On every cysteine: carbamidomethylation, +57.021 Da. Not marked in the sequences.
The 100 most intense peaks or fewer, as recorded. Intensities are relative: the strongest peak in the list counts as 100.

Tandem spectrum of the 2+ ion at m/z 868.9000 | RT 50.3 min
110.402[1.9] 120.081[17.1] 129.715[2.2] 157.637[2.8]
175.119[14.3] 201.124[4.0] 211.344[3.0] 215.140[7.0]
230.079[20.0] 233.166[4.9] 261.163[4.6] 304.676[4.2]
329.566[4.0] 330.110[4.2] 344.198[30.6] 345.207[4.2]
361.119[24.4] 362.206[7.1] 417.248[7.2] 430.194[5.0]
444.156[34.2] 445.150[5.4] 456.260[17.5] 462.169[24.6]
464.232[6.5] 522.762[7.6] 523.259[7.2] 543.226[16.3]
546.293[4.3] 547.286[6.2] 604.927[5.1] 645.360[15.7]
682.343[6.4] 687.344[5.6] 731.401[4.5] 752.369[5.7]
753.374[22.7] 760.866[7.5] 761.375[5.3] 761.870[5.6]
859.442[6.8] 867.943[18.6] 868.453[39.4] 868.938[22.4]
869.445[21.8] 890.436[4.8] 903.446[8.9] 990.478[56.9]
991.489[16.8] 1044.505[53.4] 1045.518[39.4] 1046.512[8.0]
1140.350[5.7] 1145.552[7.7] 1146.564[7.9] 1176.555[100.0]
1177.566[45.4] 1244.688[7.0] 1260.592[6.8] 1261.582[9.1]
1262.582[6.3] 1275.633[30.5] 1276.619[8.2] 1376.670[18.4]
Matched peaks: 175.119: y1+, 201.124: int TV, 230.079: b2+, 361.119: b3+, 417.248: y3+, 444.156: b4-H2O+, 462.169: b4+, 543.226: b5-H2O+, 546.293: y4+, 645.360: y5+, 903.446: y7+, 990.478: y8+, 991.489: y8+ iso1, 1176.555: y9+, 1177.566: y9+ iso1, 1275.633: y10+, 1376.670: y11+
ID: NDMTVWSEEVEIER 0.99
PTMs: none; Explained intensity: 47%; Source protein: Cobalamin trafficking protein CblD (MMADHC, Q9H3L0); Species: Homo sapiens; Precursor neutral mass: 1735.785 Da

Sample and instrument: Species sampled: Homo sapiens. Proteins were subjected to digestion with trypsin. Ions fragmented via HCD.